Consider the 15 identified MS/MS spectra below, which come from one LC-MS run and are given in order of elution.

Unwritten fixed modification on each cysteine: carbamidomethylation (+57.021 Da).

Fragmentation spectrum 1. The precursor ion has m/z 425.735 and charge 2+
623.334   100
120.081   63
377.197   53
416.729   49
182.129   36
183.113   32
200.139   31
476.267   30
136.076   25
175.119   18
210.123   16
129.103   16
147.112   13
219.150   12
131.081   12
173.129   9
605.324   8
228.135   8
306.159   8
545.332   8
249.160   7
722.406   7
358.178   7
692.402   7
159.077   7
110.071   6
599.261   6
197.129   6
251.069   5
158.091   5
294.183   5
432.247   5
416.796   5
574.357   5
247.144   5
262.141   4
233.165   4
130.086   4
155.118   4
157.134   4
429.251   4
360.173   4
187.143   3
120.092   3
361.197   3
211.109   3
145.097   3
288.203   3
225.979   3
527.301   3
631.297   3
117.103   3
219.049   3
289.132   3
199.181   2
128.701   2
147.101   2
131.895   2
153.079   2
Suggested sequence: QVFVAMR
Estimated confidence: secure, 99%
Competing matches: none
Peak annotations:
mz,ion
175.119,y1
306.159,y2
377.197,y3
476.267,y4
623.334,y5
722.406,y6
228.135,b2
158.091,y1-NH3
289.132,y2-NH3
360.173,y3-NH3
210.123,b2-H2O
211.109,b2-NH3
358.178,b3-NH3
527.301,b5-H2O
200.139,a2
416.729,parent-H2O 2+
219.150,VF-CO internal
247.144,VF internal
120.081,immonium F

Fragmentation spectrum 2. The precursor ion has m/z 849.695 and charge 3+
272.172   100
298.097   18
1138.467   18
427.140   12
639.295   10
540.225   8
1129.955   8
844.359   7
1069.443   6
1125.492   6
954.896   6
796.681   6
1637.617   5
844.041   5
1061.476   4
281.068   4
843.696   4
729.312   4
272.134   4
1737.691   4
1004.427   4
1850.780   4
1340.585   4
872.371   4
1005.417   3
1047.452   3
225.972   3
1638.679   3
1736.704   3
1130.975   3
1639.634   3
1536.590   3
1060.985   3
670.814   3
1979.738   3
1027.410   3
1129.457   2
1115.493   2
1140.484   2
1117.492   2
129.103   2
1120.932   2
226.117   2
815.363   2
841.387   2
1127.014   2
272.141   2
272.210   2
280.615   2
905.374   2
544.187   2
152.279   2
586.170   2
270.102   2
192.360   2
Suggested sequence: CHELVTFCCPGADKGPDTDDPR
Estimated confidence: probable, 90%
Competing matches: none
Peak annotations:
mz,ion
272.172,y2
815.363,y7
872.371,y8
1115.493,y10
1340.585,y13
670.814,y13 2+
954.896,y17 2+
1004.427,y18 2+
1060.985,y19 2+
1125.492,y20 2+
298.097,b2
427.140,b3
540.225,b4
639.295,b5
1047.452,b8
1138.467,b20 2+
1129.457,b20-H2O 2+
1129.955,b20-NH3 2+
270.102,a2
843.696,parent-H2O 3+
226.117,PGA internal
544.187,PDTDD internal

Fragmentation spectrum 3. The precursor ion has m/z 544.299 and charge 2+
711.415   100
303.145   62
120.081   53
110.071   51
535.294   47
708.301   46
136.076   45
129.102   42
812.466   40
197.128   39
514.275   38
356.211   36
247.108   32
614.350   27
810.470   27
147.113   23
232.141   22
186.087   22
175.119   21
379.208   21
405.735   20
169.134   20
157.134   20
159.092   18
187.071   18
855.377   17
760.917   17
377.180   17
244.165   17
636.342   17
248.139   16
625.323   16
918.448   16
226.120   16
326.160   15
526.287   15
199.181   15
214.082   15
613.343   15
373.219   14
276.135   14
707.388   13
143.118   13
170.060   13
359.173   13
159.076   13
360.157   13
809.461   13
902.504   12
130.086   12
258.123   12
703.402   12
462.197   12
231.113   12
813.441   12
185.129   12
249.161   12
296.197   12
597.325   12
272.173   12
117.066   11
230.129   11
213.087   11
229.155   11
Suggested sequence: QFTPQLTPR
Estimated confidence: secure, 99%
Competing matches: none
Species: Scophthalmus maximus
Peak annotations:
mz,ion
175.119,y1
272.173,y2
373.219,y3
711.415,y6
356.211,y6 2+
812.466,y7
276.135,b2
377.180,b3
597.325,y5-NH3
258.123,b2-H2O
359.173,b3-H2O
360.157,b3-NH3
248.139,a2
535.294,parent-H2O 2+
120.081,immonium F

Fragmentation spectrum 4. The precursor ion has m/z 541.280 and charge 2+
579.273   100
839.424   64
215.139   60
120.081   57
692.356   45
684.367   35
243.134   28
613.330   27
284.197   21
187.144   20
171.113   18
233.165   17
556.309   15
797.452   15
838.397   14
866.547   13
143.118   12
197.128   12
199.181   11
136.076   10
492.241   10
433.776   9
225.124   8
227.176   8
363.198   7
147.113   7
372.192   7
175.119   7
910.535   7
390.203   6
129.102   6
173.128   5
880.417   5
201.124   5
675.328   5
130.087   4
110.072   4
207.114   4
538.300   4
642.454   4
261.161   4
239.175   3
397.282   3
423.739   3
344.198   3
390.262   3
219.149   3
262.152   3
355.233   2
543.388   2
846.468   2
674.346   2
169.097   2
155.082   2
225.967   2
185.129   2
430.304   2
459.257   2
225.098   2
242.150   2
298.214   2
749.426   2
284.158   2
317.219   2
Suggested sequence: ELFISETSR
Estimated confidence: secure, 99%
Competing matches: none
Peak annotations:
mz,ion
175.119,y1
262.152,y2
363.198,y3
492.241,y4
579.273,y5
692.356,y6
839.424,y7
243.134,b2
390.203,b3
674.346,y6-H2O
675.328,y6-NH3
225.124,b2-H2O
372.192,b3-H2O
215.139,a2
173.128,IS-CO internal
201.124,IS internal
233.165,LF-CO internal
261.161,LF internal
120.081,immonium F

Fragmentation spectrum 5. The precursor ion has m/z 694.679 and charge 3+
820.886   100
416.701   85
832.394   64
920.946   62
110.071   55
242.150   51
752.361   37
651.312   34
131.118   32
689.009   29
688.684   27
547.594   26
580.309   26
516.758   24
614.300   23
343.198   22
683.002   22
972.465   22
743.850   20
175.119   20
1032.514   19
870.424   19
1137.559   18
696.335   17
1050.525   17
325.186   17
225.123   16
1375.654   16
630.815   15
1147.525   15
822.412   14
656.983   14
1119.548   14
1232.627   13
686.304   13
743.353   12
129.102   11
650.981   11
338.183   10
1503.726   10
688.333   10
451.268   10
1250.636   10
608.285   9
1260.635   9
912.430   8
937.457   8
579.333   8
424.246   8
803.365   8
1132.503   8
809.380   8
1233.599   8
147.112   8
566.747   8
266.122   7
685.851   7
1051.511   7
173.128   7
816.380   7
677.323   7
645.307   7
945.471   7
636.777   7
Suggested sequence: LQTVHQDLDSIHDEYLR
Estimated confidence: secure, 99%
Competing matches: none
Peak annotations:
mz,ion
175.119,y1
451.268,y3
580.309,y4
832.394,y6
416.701,y6 2+
945.471,y7
1032.514,y8
516.758,y8 2+
1147.525,y9
1260.635,y10
630.815,y10 2+
1375.654,y11
688.333,y11 2+
1503.726,y12
752.361,y12 2+
820.886,y13 2+
870.424,y14 2+
920.946,y15 2+
614.300,y15 3+
656.983,y16 3+
242.150,b2
343.198,b3
579.333,b5
822.412,b7
1050.525,b9
1137.559,b10
1250.636,b11
816.380,b14 2+
677.323,y5-H2O
743.850,y12-NH3 2+
912.430,y15-NH3 2+
225.123,b2-NH3
325.186,b3-H2O
1119.548,b10-H2O
1232.627,b11-H2O
1233.599,b11-NH3
685.851,b12-NH3 2+
743.353,b13-NH3 2+
688.684,parent-H2O 3+
689.009,parent-NH3 3+
338.183,TVH internal
110.071,immonium H

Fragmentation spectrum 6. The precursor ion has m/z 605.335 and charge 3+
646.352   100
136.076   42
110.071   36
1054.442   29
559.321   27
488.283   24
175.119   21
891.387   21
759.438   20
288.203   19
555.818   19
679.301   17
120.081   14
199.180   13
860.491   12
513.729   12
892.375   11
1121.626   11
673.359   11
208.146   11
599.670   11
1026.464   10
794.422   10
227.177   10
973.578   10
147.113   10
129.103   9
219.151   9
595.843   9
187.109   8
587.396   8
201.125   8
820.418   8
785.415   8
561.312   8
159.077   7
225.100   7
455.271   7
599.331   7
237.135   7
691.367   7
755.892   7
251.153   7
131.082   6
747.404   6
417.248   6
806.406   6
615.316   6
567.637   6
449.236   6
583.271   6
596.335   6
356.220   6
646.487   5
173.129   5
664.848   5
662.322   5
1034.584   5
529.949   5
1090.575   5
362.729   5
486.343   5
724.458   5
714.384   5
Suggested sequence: LLELHSPDGQHTVVLR
Estimated confidence: secure, 99%
Competing matches: none
Peak annotations:
mz,ion
175.119,y1
288.203,y2
486.343,y4
587.396,y5
724.458,y6
362.729,y6 2+
455.271,y8 2+
1121.626,y10
561.312,y10 2+
673.359,y12 2+
794.422,y14 2+
529.949,y14 3+
227.177,b2
356.220,b3
1090.575,b10
664.848,y12-NH3 2+
785.415,y14-H2O 2+
199.180,a2
599.331,parent-H2O 3+
599.670,parent-NH3 3+
110.071,immonium H

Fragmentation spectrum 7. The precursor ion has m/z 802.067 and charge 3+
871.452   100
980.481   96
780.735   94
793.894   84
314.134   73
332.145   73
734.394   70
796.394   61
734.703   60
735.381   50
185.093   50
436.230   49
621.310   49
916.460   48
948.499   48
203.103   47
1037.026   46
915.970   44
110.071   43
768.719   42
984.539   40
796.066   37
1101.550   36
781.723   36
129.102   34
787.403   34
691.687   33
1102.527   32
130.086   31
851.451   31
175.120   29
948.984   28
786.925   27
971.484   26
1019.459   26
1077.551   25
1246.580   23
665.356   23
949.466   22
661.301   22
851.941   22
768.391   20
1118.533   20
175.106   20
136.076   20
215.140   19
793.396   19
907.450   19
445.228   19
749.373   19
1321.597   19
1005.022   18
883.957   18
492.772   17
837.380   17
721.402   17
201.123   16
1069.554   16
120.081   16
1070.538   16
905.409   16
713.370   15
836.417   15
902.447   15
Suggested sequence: TTEIEEEKDVM[Oxidation]VLHINNFAR
Estimated confidence: secure, 99%
Competing matches: none
Peak annotations:
mz,ion
175.120,y1
621.310,y5
734.394,y6
871.452,y7
436.230,y7 2+
984.539,y8
492.772,y8 2+
665.356,y11 2+
786.925,y13 2+
851.451,y14 2+
915.970,y15 2+
980.481,y16 2+
1037.026,y17 2+
691.687,y17 3+
1101.550,y18 2+
734.703,y18 3+
203.103,b2
332.145,b3
445.228,b4
1321.597,b11
661.301,b11 2+
949.466,b16 2+
883.957,y15-CH4SO 2+
907.450,y15-NH3 2+
971.484,y16-H2O 2+
1005.022,y17-CH4SO 2+
1069.554,y18-CH4SO 2+
185.093,b2-H2O
314.134,b3-H2O
175.106,a2
780.735,parent-CH4SO 3+
796.066,parent-H2O 3+
796.394,parent-NH3 3+
110.071,immonium H
120.081,immonium F

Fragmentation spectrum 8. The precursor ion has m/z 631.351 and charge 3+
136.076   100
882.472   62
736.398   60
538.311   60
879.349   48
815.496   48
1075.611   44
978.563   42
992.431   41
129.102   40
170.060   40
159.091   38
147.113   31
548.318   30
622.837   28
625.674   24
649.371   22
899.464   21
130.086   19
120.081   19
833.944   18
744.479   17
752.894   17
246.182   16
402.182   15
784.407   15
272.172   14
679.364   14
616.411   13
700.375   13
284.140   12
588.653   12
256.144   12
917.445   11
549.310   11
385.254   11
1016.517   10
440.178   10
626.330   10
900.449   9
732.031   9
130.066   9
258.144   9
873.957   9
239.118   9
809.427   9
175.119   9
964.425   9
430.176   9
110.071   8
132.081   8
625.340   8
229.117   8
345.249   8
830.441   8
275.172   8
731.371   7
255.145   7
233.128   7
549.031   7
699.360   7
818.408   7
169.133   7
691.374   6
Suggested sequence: KPVADAIRDEYVFLQK
Estimated confidence: secure, 99%
Competing matches: none
Peak annotations:
mz,ion
147.113,y1
275.172,y2
691.374,y11 2+
784.407,y13 2+
833.944,y14 2+
882.472,y15 2+
588.653,y15 3+
256.144,b5 2+
679.364,b12 2+
752.894,b13 2+
809.427,b14 2+
129.102,y1-H2O
130.086,y1-NH3
258.144,y2-NH3
873.957,y15-NH3 2+
625.340,parent-H2O 3+
625.674,parent-NH3 3+
120.081,immonium F
136.076,immonium Y
Likely also present: LPAHDDDDLYSTYIPR, charge 3, m/z 630.97; its peaks: y1 175.119, y2 272.172, y3 385.254, y4 548.318, y5 649.371, y6 736.398, b8 879.349, y7 899.464, b9 992.431

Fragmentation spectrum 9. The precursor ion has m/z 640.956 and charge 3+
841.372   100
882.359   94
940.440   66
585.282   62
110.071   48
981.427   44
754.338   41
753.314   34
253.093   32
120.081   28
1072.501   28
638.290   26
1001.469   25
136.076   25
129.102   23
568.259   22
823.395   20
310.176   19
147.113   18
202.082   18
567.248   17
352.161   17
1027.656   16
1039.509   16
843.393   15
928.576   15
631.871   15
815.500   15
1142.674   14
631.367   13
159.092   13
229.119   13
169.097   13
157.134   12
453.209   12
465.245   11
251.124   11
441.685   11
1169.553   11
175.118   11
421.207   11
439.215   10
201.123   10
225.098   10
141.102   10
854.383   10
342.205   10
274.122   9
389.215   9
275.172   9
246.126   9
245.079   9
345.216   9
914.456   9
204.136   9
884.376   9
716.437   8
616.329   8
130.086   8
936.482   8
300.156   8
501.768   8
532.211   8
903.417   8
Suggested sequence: SHDLNADEVVSWEEYK
Estimated confidence: secure, 99%
Competing matches: none
Species: Scophthalmus maximus
Peak annotations:
mz,ion
147.113,y1
310.176,y2
439.215,y3
568.259,y4
754.338,y5
841.372,y6
940.440,y7
1039.509,y8
225.098,b2
453.209,b4
567.248,b5
638.290,b6
753.314,b7
882.359,b8
441.685,b8 2+
981.427,b9
129.102,y1-H2O
130.086,y1-NH3
421.207,y3-H2O
201.123,DL-CO internal
229.119,DL internal
245.079,DE internal
110.071,immonium H
136.076,immonium Y
159.092,immonium W
Likely also present: HDVIVTIINAGK, charge 2, m/z 640.38; its peaks: y2 204.136, b2 253.093, y3 275.172, b3 352.161, y4 389.215, b4 465.245, y8 815.500, y9 928.576, y10 1027.656, y11 1142.674

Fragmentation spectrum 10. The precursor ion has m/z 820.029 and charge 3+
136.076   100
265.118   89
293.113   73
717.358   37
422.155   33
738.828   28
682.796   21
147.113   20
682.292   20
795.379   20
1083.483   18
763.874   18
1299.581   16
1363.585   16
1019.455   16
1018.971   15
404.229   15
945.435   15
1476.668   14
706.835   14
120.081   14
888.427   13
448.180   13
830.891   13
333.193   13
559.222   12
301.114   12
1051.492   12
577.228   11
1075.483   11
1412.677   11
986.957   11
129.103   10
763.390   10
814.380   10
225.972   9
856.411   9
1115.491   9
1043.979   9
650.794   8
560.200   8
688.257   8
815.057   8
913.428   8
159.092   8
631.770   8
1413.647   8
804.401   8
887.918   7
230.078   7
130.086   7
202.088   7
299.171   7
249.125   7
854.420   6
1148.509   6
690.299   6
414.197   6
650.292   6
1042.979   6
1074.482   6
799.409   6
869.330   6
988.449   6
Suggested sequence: YEEFDNAIITM[Oxidation]M[Oxidation]NHPTDAWK
Estimated confidence: secure, 99%
Competing matches: none
Peak annotations:
mz,ion
147.113,y1
333.193,y2
404.229,y3
717.358,y6
854.420,y7
1115.491,y9
631.770,y10 2+
1363.585,y11
682.292,y11 2+
1476.668,y12
738.828,y12 2+
795.379,y13 2+
830.891,y14 2+
887.918,y15 2+
945.435,y16 2+
1018.971,y17 2+
1083.483,y18 2+
293.113,b2
422.155,b3
869.330,b7
129.103,y1-H2O
130.086,y1-NH3
1051.492,y9-CH4SO
1299.581,y11-CH4SO
650.292,y11-CH4SO 2+
706.835,y12-CH4SO 2+
913.428,y16-CH4SO 2+
1074.482,y18-H2O 2+
265.118,a2
230.078,DN internal
299.171,NAI internal
301.114,DNA internal
414.197,DNAI internal
448.180,FDNA internal
120.081,immonium F
136.076,immonium Y
159.092,immonium W
650.794,y11-CH4SO 2+ isotope
682.796,y11 2+ isotope
888.427,y15 2+ isotope

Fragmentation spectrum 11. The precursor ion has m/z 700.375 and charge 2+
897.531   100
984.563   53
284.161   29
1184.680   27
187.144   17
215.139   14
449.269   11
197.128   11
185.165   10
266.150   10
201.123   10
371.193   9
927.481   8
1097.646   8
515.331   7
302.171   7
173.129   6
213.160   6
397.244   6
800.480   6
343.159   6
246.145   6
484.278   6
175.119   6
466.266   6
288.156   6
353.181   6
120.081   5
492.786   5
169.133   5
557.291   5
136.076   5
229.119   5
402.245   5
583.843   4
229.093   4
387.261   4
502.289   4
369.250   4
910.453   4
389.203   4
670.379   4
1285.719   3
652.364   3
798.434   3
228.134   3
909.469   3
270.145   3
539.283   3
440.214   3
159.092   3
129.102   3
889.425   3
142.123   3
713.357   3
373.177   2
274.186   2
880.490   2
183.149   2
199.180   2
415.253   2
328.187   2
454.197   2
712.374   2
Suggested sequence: VLDQTLQELNNL
Estimated confidence: probable, 90%
Competing matches: none
Species: Scophthalmus maximus
Peak annotations:
mz,ion
246.145,y2
213.160,b2
328.187,b3
557.291,b5
670.379,b6
798.434,b7
927.481,b8
228.134,y2-H2O
229.119,y2-NH3
343.159,y3-NH3
539.283,b5-H2O
652.364,b6-H2O
909.469,b8-H2O
910.453,b8-NH3
185.165,a2
Likely also present: LTSLSPVWLQVR, charge 2, m/z 699.91; its peaks: y1 175.119, b2 215.139, y2 274.186, b3 302.171, y3 402.245, b4 415.253, b5 502.289, y4 515.331, y6 800.480, y7 897.531, y8 984.563, y9 1097.646, y10 1184.680

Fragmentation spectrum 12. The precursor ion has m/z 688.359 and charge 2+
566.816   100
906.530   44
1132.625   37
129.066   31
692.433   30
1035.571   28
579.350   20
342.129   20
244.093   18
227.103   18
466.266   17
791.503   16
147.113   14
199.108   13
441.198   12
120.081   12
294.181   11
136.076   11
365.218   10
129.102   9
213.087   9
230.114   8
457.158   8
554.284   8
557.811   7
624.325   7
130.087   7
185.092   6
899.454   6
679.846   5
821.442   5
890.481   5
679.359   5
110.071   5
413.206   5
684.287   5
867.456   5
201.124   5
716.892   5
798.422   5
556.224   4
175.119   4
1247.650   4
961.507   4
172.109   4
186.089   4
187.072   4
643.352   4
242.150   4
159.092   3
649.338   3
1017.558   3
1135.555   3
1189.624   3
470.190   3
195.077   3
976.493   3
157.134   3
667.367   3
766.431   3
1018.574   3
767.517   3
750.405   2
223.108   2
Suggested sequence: GADPEDVILTAFK
Estimated confidence: secure, 99%
Competing matches: none
Peak annotations:
mz,ion
147.113,y1
294.181,y2
365.218,y3
466.266,y4
579.350,y5
692.433,y6
791.503,y7
906.530,y8
1035.571,y9
1132.625,y10
566.816,y10 2+
1247.650,y11
624.325,y11 2+
129.066,b2
244.093,b3
470.190,b5
684.287,b7
129.102,y1-H2O
130.087,y1-NH3
1017.558,y9-H2O
557.811,y10-H2O 2+
679.359,parent-H2O 2+
679.846,parent-NH3 2+
185.092,DP-CO internal
187.072,AD internal
199.108,PE-CO internal
213.087,DP internal
227.103,PE internal
342.129,DPE internal
441.198,PEDV internal
457.158,DPED internal
554.284,PEDVI internal
667.367,PEDVIL internal
120.081,immonium F

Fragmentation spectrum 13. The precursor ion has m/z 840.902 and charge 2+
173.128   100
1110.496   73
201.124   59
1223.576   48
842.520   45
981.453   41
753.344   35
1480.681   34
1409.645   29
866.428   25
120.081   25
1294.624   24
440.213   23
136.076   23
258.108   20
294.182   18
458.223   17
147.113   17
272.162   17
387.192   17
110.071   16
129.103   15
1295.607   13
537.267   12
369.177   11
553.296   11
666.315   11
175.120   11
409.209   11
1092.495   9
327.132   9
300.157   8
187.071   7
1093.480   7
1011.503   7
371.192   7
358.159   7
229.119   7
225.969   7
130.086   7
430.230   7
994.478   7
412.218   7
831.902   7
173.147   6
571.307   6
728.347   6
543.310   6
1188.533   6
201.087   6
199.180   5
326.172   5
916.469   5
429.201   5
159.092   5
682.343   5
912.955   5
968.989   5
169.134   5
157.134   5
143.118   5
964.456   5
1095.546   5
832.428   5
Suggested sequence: SIADALEDLSEQDFK
Estimated confidence: secure, 99%
Competing matches: none
Peak annotations:
mz,ion
147.113,y1
294.182,y2
409.209,y3
537.267,y4
666.315,y5
753.344,y6
866.428,y7
981.453,y8
1110.496,y9
1223.576,y10
1294.624,y11
1409.645,y12
1480.681,y13
201.124,b2
272.162,b3
387.192,b4
458.223,b5
571.307,b6
129.103,y1-H2O
130.086,y1-NH3
1092.495,y9-H2O
1093.480,y9-NH3
369.177,b4-H2O
440.213,b5-H2O
553.296,b6-H2O
682.343,b7-H2O
173.128,a2
430.230,a5
831.902,parent-H2O 2+
187.071,AD internal
229.119,DL internal
258.108,EQ internal
300.157,IAD internal
358.159,LED internal
371.192,IADA internal
429.201,DALE internal
120.081,immonium F

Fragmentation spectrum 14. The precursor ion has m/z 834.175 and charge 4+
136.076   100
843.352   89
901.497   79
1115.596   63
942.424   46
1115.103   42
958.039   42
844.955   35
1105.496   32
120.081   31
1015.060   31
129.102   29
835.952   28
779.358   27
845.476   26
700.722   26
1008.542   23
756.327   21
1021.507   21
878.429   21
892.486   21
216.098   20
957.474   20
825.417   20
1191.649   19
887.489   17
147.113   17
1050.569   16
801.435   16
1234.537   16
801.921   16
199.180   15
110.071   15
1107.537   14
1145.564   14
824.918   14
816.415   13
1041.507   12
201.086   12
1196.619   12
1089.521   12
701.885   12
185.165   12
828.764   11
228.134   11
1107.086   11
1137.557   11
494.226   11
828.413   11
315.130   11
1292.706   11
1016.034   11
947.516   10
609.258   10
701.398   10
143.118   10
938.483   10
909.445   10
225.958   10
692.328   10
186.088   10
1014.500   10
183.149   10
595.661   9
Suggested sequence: KFIYTDVAPRPELASLINAEYVSFDEM[Oxidation]AK
Estimated confidence: secure, 99%
Competing matches: none
Peak annotations:
mz,ion
147.113,y1
494.226,y4
609.258,y5
756.327,y6
843.352,y7
942.424,y8
1105.496,y9
1234.537,y10
938.483,b8
1191.649,b10
801.435,b14 2+
844.955,b15 2+
901.497,b16 2+
958.039,b17 2+
1015.060,b18 2+
1050.569,b19 2+
700.722,b19 3+
1115.103,b20 2+
1196.619,b21 2+
129.102,y1-H2O
692.328,y6-CH4SO
779.358,y7-CH4SO
878.429,y8-CH4SO
1014.500,y18-H2O 2+
835.952,b15-H2O 2+
892.486,b16-H2O 2+
186.088,NA internal
201.086,AE internal
228.134,IN internal
315.130,NAE internal
120.081,immonium F
136.076,immonium Y
1115.596,b20 2+ isotope

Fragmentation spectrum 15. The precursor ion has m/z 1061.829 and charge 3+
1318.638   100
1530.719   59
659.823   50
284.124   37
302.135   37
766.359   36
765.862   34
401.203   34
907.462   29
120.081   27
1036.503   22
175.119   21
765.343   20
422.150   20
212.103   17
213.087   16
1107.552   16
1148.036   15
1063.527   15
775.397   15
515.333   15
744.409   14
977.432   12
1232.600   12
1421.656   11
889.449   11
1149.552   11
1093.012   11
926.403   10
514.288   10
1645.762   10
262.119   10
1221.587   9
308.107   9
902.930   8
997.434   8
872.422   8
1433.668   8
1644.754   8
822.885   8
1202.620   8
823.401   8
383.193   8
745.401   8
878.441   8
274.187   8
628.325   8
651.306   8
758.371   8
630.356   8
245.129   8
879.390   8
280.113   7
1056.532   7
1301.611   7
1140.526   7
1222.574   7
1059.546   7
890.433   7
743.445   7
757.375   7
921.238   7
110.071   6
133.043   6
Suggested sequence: DSVVLNFNPFVCFNPDPNAEYNDQLVR
Estimated confidence: secure, 99%
Competing matches: none
Peak annotations:
mz,ion
175.119,y1
274.187,y2
515.333,y4
630.356,y5
907.462,y7
1036.503,y8
1107.552,y9
1221.587,y10
1318.638,y11
659.823,y11 2+
1433.668,y12
1530.719,y13
765.862,y13 2+
1644.754,y14
822.885,y14 2+
1148.036,y19 2+
302.135,b3
401.203,b4
514.288,b5
628.325,b6
775.397,b7
889.449,b8
890.433,y7-NH3
1301.611,y11-NH3
651.306,y11-NH3 2+
284.124,b3-H2O
383.193,b4-H2O
758.371,b7-NH3
872.422,b8-NH3
212.103,NP internal
213.087,PD internal
245.129,PF internal
262.119,NF internal
280.113,CF-CO internal
308.107,CF internal
422.150,CFN internal
765.343,PFVCFN internal
120.081,immonium F
133.043,immonium C(cam)
766.359,y13 2+ isotope
1645.762,y14 isotope

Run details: The biological material was derived from Scophthalmus maximus. The sample: material: liver lipid droplets; time: 48 hours post-injection; treatment: PBS injection (control). Cleavage enzyme: trypsin. Acquisition: HCD on Q Exactive HF.